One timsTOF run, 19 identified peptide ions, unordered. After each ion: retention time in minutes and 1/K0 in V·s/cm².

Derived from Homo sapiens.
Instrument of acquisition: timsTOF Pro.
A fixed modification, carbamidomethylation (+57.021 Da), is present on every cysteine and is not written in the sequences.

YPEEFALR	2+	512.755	48.9	0.845
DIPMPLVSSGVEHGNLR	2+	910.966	64.9	1.180
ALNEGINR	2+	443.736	21.5	0.781
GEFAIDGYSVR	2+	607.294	56.2	0.920
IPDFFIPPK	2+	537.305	60.1	0.887
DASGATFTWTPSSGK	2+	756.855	52.5	0.992
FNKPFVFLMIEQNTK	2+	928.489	79.4	1.109
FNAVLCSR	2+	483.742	35.1	0.853
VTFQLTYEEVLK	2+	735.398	75.1	1.037
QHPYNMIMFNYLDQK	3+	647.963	70.0	0.840
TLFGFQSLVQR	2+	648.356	75.7	0.965
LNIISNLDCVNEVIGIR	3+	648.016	93.5	0.894
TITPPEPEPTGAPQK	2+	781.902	38.7	1.008
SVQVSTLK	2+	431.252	25.7	0.788
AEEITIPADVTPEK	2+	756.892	55.6	1.001
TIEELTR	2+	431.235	29.1	0.786
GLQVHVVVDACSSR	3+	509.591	41.5	0.807
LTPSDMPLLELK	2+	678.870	77.9	0.985
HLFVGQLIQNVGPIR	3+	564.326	72.3	0.867